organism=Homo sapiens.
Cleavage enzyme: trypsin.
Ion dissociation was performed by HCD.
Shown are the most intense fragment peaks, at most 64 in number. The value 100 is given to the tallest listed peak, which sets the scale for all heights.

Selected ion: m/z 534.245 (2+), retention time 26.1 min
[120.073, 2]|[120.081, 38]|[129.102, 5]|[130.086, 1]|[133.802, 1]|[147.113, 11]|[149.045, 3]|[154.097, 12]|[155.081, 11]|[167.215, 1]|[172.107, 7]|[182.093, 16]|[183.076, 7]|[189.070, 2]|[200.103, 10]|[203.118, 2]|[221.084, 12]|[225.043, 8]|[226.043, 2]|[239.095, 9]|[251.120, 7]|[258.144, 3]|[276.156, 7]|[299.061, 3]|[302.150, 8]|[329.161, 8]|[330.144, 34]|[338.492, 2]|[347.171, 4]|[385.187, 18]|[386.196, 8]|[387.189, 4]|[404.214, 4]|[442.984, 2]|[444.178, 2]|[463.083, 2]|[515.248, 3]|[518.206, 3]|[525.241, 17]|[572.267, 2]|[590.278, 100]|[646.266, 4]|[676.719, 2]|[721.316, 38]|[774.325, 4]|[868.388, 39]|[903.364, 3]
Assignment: QAFMGEQEK
Estimated confidence: very high
Not ruled out: none
Modifications: none; Molecular formula: C45H70N12O16S; Theoretical neutral mass: 1066.4753 Da; Share of listed intensity explained: 76%; Bond coverage: 6 of 8; Protein match: Nuclear protein MDM1 (MDM1, Q8TC05); Protein positions: 477-485
Interpreted peaks:
- 147.113: y1+
- 276.156: y2+
- 404.214: y3+
- 590.278: y5+
- 721.316: y6+
- 868.388: y7+
- 200.103: b2+
- 347.171: b3+
- 129.102: y1-H2O+
- 130.086: y1-NH3+
- 258.144: y2-H2O+
- 387.189: y3-NH3+
- 515.248: y4-H2O+
- 572.267: y5-H2O+
- 182.093: b2-H2O+
- 183.076: b2-NH3+
- 329.161: b3-H2O+
- 330.144: b3-NH3+
- 518.206: b5-NH3+
- 646.266: b6-H2O+
- 774.325: b7-H2O+
- 903.364: b8-H2O+
- 172.107: a2+
- 525.241: precursor-H2O++
- 189.070: internal MG
- 120.081: imm(F)